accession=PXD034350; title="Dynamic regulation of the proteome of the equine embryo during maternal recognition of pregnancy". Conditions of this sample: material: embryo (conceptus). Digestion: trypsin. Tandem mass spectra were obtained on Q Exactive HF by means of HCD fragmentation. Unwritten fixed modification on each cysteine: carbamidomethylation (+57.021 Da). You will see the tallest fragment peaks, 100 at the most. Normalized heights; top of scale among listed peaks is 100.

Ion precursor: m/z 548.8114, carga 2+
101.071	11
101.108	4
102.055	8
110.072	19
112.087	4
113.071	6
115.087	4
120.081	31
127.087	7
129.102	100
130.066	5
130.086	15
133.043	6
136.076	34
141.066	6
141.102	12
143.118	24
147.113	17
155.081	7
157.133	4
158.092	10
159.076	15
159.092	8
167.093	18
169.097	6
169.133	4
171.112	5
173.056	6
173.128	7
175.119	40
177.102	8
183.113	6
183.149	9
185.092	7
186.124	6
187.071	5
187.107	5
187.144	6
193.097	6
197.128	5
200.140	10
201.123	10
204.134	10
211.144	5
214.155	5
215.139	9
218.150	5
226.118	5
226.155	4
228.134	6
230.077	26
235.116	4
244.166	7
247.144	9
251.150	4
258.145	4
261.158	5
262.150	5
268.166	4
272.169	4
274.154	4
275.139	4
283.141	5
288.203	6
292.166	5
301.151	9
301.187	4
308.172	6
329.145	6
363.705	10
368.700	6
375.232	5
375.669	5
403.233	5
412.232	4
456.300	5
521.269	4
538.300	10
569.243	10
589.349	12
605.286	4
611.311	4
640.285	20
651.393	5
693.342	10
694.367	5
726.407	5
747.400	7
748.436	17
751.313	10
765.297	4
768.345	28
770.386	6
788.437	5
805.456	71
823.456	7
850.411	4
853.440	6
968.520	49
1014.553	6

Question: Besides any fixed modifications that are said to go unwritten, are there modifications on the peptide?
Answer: Modifications to report: none.

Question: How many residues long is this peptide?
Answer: Its length is 9 residues.

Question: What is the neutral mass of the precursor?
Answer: Multiplying (m/z − 1.00728) by 2 gives a neutral mass of 1095.608 Da.

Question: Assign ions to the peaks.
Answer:
y1 +R: 175.119
y2 +L: 288.203
y3 +S: 375.232
y4 +Y: 538.300
y6 +PI: 748.436
y7 +G: 805.456
y7 2+: 403.233
y8 +Y: 968.520
b2 +KY: 292.166
y1-NH3: 158.092
y4-NH3: 521.269
y7-NH3: 788.437
b2-H2O: 274.154
b2-NH3: 275.139
a1: 101.108
int GPI: 268.166
imm. R-NH3: 112.087
imm. Y: 136.076

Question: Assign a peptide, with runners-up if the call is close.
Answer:
1. KYGPIYSLR (confidence 0.99)

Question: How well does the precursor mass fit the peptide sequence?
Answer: The theoretical value, m/z 548.8111, yields a relative error of +0.5 ppm.

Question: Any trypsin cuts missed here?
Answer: Number missed: 1, directly after K1.